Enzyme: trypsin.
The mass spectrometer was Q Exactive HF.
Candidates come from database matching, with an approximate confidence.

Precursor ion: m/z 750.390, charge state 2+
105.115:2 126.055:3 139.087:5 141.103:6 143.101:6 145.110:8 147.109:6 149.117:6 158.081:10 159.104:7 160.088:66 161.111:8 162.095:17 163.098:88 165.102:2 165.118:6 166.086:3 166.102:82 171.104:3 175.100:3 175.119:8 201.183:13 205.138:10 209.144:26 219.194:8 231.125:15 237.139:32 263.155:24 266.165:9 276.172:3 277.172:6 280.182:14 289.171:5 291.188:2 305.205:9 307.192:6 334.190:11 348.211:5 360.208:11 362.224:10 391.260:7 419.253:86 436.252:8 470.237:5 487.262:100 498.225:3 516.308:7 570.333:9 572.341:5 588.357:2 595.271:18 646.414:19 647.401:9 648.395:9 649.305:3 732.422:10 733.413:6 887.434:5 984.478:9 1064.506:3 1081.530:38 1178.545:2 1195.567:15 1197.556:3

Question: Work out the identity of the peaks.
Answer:
175.119: y1
276.172: y2
391.260: a1
419.253: b1
470.237: y4-NH3
487.262: y4
516.308: b2
595.271: int PPPSTD
887.434: y8
984.478: y9
1064.506: y10-NH3
1081.530: y10

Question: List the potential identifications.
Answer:
#1 (+304.21)-NPPPSTDPNTR 99%